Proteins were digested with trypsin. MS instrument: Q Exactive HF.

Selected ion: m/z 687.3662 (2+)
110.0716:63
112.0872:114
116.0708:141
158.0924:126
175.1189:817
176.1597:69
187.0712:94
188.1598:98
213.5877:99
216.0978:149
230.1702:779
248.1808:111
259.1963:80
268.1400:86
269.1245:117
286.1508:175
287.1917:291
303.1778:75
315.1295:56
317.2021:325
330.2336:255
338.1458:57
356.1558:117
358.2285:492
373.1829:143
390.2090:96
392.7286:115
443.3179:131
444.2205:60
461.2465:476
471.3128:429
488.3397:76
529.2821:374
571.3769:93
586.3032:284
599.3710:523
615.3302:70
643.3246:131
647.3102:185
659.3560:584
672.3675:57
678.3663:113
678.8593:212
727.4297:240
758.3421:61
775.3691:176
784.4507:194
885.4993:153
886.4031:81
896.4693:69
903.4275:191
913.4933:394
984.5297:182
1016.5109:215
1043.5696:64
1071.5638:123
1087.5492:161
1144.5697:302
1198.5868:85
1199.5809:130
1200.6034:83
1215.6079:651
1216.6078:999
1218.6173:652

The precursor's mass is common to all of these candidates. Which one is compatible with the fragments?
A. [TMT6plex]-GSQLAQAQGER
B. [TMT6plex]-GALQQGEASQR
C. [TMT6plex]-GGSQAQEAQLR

Choice B ([TMT6plex]-GALQQGEASQR). Looking at matched b and y ions, we get 5 for A, 18 for B and 4 for C.

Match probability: 99%
Annotation:
| m/z | ion |
|---|---|
| 112.0872 | R-NH3 immonium |
| 158.0924 | y1-NH3 |
| 175.1189 | y1 |
| 187.0712 | GE internal |
| 216.0978 | SQ internal |
| 230.1702 | whole tag |
| 259.1963 | a1 |
| 286.1508 | y2-NH3 |
| 287.1917 | b1 |
| 303.1778 | y2 |
| 315.1295 | QGE internal |
| 330.2336 | a2 |
| 358.2285 | b2 |
| 373.1829 | y3-NH3 |
| 390.2090 | y3 |
| 443.3179 | a3 |
| 444.2205 | y4-NH3 |
| 461.2465 | y4 |
| 471.3128 | b3 |
| 571.3769 | a4 |
| 599.3710 | b4 |
| 647.3102 | y6 |
| 678.3663 | prec-H2O 2+ |
| 678.8593 | prec-NH3 2+ |
| 727.4297 | b5 |
| 758.3421 | y7-NH3 |
| 775.3691 | y7 |
| 784.4507 | b6 |
| 885.4993 | a7 |
| 886.4031 | y8-NH3 |
| 896.4693 | b7-NH3 |
| 903.4275 | y8 |
| 913.4933 | b7 |
| 984.5297 | b8 |
| 1016.5109 | y9 |
| 1043.5696 | a9 |
| 1071.5638 | b9 |
| 1087.5492 | y10 |